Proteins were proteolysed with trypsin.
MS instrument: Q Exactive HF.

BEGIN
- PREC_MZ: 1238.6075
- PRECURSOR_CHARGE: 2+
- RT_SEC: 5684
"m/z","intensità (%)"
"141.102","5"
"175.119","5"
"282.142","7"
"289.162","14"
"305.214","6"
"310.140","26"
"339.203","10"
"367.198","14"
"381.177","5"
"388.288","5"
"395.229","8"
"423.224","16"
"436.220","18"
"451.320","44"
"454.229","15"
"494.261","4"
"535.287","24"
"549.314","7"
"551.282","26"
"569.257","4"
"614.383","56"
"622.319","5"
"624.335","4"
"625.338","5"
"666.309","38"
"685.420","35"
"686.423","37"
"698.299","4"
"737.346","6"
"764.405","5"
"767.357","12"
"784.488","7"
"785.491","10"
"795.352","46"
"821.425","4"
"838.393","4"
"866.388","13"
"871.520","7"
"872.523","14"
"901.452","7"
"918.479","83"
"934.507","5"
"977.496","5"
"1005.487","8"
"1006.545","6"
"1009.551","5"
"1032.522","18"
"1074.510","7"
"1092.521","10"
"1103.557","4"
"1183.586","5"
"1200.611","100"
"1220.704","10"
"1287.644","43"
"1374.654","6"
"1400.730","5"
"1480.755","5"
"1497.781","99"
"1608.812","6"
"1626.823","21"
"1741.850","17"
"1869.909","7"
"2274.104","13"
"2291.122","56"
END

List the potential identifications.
{"(ac)-AAPPDLQDEPLSPANPGSQLFGGR": "very high, 99%"}

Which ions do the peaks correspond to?
175.12 = y1 | 282.14 = b3 | 289.16 = y3 | 310.14 = internal-PPD | 381.18 = internal-APPD | 395.23 = internal-PLSP | 423.22 = internal-PPDL | 454.23 = internal-PDLQ | 549.31 = y5 | 551.28 = internal-PPDLQ | 569.26 = internal-PDLQD | 666.31 = internal-PPDLQD | 698.30 = internal-PDLQDE | 764.41 = y7 | 821.43 = y8 | 901.45 = y9-NH3 | 918.48 = y9 | 1032.52 = y10 | 1103.56 = y11 | 1183.59 = y12-NH3 | 1200.61 = y12 | 1287.64 = y13 | 1400.73 = y14 | 1480.76 = y15-NH3 | 1497.78 = y15 | 1608.81 = y16-H2O | 1626.82 = y16 | 1741.85 = y17 | 1869.91 = y18 | 2274.10 = y22-H2O

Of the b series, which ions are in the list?
b3.

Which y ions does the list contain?
y1, y3, y5, y7, y8, y9, y10, y11, y12, y13, y14, y15, y16, y17 and y18.

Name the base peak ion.
For m/z 1200.611, the assignment is y12: the last 12 residues (PANPGSQLFGGR), charge 1+.